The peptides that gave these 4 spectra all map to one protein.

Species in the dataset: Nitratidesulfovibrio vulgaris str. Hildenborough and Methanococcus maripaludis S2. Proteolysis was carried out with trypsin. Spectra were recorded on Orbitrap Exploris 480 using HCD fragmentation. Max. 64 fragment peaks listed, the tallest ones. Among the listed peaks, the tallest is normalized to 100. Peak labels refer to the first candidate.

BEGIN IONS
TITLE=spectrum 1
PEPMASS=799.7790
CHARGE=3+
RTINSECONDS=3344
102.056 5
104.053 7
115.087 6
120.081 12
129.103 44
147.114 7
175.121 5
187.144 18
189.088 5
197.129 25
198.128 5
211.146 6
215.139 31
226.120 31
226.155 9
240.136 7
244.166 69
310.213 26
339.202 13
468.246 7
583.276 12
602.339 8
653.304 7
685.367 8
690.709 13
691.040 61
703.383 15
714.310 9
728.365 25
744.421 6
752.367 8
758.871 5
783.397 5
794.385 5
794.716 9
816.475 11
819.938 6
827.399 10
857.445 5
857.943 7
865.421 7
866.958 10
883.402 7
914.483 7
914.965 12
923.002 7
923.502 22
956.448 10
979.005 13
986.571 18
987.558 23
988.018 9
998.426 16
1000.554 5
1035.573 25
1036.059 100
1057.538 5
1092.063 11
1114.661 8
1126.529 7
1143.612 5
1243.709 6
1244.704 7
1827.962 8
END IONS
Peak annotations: 147.114 y(1)+ +K, 244.166 y(2)+ +P, 602.339 y(6)+, 703.383 y(7)+ +T, 816.475 y(8)+ +I, 986.571 y(10)+ +GL, 1114.661 y(11)+ +K, 1243.709 y(12)+ +E, 744.421 y(14)++ +MI, 923.002 y(17)++ +IED, 1035.573 y(19)++ +PQ, 690.709 y(19)+++, 215.139 b(2)+ +LT, 129.103 y(1)-H2O+, 226.155 y(2)-H2O+, 685.367 y(7)-H2O+, 857.445 y(16)-H2O++, 857.943 y(16)-NH3++, 1827.962 y(17)-NH3+, 914.483 y(17)-NH3++, 197.129 b(2)-H2O+, 310.213 b(3)-H2O+, 187.144 a(2)+, 339.202 int. IPQ, 468.246 int. PQIE, 583.276 int. PQIED, 714.310 int. PQIEDM, 102.056 Imm-E, 104.053 Imm-M, 1244.704 y(12)+ iso1
Assignment: LTIPQIEDMIEKGLITGGMIPK
Certainty: very strong, 99%
Next best: -

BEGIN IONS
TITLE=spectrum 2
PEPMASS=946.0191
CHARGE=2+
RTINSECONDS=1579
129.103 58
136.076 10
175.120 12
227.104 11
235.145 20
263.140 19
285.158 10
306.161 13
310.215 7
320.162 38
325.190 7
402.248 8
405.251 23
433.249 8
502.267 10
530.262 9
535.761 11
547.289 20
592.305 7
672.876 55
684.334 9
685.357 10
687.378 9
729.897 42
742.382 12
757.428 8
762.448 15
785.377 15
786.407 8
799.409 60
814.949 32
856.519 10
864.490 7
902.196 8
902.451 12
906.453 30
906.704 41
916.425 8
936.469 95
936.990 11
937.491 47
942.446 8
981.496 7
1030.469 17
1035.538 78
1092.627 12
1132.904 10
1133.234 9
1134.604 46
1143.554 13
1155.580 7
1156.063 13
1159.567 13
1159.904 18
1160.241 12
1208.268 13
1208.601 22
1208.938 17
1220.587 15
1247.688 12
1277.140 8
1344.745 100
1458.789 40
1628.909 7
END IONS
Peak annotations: 175.120 y(1)+ +R, 402.248 y(3)+ +IN, 742.382 y(7)+, 799.409 y(8)+ +G, 936.469 y(9)+ +H, 1035.538 y(10)+ +V, 1134.604 y(11)+ +V, 1247.688 y(12)+ +I, 1344.745 y(13)+ +P, 672.876 y(13)++, 1458.789 y(14)+ +N, 729.897 y(14)++, 814.949 y(16)++ +GI, 864.490 y(17)++ +V, 263.140 b(2)+ +YV, 320.162 b(3)+ +G, 433.249 b(4)+ +I, 547.289 b(5)+ +N, 757.428 b(7)+ +PI, 1092.627 b(10)+ +VVH, 530.262 b(5)-NH3+, 235.145 a(2)+, 405.251 a(4)+, 227.104 int. PE, 285.158 int. GIN, 310.215 int. PIV, 325.190 int. INP, 136.076 Imm-Y
Assignment: YVGINPIVVHGGGPEINR
Certainty: very strong, 99%
Next best: -

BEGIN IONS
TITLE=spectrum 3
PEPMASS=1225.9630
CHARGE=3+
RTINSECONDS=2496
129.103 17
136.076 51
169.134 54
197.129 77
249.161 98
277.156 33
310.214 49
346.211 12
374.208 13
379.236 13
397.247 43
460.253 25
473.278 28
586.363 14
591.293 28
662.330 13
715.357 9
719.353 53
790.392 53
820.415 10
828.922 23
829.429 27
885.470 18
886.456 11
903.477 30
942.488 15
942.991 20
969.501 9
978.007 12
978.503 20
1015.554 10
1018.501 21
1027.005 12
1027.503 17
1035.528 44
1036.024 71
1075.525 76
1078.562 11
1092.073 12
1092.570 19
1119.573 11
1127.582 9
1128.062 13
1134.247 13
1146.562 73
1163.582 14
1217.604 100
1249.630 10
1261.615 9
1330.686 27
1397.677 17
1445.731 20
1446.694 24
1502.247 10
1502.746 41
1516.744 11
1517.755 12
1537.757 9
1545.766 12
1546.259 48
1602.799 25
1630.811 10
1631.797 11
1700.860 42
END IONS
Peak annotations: 346.211 y(3)+ +AQK, 460.253 y(4)+ +N, 591.293 y(5)+ +M, 662.330 y(6)+ +A, 719.353 y(7)+ +G, 790.392 y(8)+ +A, 903.477 y(9)+ +I, 1018.501 y(10)+ +D, 1075.525 y(11)+ +G, 1146.562 y(12)+ +A, 1217.604 y(13)+ +A, 1330.686 y(14)+ +I, 1516.744 y(16)+ +AD, 1261.615 y(25)++, 1502.247 y(30)++, 1545.766 y(31)++ +S, 277.156 b(2)+ +YI, 374.208 b(3)+ +P, 473.278 b(4)+ +V, 586.363 b(5)+ +I, 129.103 y(1)-H2O+, 886.456 y(9)-NH3+, 249.161 a(2)+, 169.134 int. PV-CO, 197.129 int. PV, 310.214 int. IPV, 397.247 int. PVIS, 136.076 Imm-Y, 1517.755 y(16)+ iso1
Assignment: YIPVISPIGVDHQGNDLNLNADIAAGDIAGAMNAQK
Certainty: very strong, 99%
Next best: -

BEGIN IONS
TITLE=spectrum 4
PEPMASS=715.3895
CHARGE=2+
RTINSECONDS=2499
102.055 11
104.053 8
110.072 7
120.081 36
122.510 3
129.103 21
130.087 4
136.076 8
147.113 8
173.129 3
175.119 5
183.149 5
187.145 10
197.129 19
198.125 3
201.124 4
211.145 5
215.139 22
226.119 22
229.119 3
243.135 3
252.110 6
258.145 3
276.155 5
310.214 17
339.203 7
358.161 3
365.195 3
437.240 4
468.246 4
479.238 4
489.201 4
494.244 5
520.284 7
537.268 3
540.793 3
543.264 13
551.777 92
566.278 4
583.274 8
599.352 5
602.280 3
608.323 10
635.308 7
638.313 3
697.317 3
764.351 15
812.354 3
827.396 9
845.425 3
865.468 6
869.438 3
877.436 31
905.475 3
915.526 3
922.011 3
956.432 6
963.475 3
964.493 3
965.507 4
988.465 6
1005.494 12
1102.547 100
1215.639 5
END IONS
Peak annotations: 147.113 y(1)+ +K, 276.155 y(2)+ +E, 520.284 y(4)+ +MI, 635.308 y(5)+ +D, 764.351 y(6)+ +E, 877.436 y(7)+ +I, 1005.494 y(8)+ +Q, 1102.547 y(9)+ +P, 551.777 y(9)++, 1215.639 y(10)+ +I, 608.323 y(10)++, 215.139 b(2)+ +LT, 129.103 y(1)-H2O+, 130.087 y(1)-NH3+, 258.145 y(2)-H2O+, 988.465 y(8)-NH3+, 494.244 y(8)-H2O++, 543.264 y(9)-NH3++, 197.129 b(2)-H2O+, 310.214 b(3)-H2O+, 187.145 a(2)+, 183.149 int. IP-CO, 198.125 int. PQ-CO, 211.145 int. IP, 226.119 int. PQ, 243.135 int. IE, 339.203 int. IPQ, 358.161 int. IED, 468.246 int. PQIE, 489.201 int. IEDM, 583.274 int. PQIED, 102.055 Imm-E, 104.053 Imm-M
Assignment: LTIPQIEDMIEK
Certainty: very strong, 99%
Next best: -

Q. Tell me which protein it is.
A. Acetylglutamate kinase (argB, Q6M154, Methanococcus maripaludis).

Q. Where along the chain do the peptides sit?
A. YVGINPIVVHGGGPEINR (52-69), YIPVISPIGVDHQGNDLNLNADIAAGDIAGAMNAQK (171-206), LTIPQIEDMIEK (230-241), LTIPQIEDMIEKGLITGGMIPK (230-251).

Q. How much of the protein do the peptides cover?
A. The sequence coverage is 76 of 294 residues, equal to 26%.